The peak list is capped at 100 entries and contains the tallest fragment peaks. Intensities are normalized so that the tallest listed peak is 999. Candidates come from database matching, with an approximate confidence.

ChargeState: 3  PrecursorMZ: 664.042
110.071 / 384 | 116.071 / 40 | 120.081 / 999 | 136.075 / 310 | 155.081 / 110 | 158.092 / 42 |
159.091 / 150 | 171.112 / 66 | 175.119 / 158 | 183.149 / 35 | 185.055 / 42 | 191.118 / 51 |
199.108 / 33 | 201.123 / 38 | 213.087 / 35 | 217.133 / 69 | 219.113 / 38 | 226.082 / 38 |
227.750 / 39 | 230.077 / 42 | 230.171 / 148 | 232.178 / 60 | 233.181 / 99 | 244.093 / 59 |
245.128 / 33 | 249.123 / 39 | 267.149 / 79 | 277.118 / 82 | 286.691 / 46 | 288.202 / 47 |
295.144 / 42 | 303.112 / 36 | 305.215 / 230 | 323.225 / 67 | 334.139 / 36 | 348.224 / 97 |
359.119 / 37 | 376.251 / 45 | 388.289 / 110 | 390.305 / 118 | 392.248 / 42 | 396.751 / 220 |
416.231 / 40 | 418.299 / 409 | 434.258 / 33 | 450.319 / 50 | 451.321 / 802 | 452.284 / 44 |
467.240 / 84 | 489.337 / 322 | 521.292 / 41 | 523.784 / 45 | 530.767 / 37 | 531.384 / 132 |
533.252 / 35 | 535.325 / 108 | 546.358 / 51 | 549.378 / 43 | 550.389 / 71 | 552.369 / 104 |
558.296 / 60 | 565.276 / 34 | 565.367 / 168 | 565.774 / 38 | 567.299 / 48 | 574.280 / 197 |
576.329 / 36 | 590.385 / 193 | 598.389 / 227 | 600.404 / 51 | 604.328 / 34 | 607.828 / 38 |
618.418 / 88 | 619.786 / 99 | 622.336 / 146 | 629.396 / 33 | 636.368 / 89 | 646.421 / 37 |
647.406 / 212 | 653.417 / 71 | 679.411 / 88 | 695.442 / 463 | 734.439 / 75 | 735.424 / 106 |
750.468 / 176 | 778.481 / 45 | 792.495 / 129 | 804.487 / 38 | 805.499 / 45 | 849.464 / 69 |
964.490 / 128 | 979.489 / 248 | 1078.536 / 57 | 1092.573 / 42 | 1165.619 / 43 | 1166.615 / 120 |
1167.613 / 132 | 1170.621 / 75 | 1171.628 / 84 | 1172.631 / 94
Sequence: no reliable match

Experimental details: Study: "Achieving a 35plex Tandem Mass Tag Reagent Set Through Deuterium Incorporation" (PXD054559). Material from Homo sapiens was analysed. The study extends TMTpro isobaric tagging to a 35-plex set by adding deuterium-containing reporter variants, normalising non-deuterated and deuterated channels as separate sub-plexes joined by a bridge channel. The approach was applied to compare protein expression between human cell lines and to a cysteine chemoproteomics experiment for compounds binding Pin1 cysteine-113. The sample: material: cells. Protease used: trypsin. Ion dissociation was performed by HCD.